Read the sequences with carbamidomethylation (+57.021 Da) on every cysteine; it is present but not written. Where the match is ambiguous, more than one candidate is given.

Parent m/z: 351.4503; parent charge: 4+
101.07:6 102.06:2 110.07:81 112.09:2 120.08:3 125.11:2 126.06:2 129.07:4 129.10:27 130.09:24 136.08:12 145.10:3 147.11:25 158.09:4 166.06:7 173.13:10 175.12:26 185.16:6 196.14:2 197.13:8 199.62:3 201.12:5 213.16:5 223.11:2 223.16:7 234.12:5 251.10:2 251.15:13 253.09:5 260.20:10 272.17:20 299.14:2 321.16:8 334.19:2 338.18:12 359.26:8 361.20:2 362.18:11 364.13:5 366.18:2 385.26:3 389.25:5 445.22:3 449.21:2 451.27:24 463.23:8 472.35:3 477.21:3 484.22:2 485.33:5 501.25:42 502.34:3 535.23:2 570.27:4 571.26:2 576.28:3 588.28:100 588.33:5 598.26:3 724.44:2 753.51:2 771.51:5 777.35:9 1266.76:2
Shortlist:
  QIHTAQDHIVIK 0.90
Theoretical neutral mass: 1401.7728 Da | Precursor mass error: -0.5 ppm | Matched intensity: 35% | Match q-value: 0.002 | Neutral mass: 1401.772 Da | Order not fixed by the main ion series: Q1-Q6, D7-H8
Identified fragments: 110.07: imm. H; 129.10: y1-H2O; 147.11: y1; 130.09: y1-NH3; 362.18: b3-NH3; 260.20: y2; 777.35: b7-NH3; 463.23: b4-NH3; 359.26: y3; 101.07: a1; 472.35: y4; 366.18: internal DHI; 361.20: b3-H2O; 724.44: y6

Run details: Sample: Schistosoma mansoni. The sample: material: esophageal fragment; time: adult, 45 days after mouse infection. Digestion enzyme: trypsin.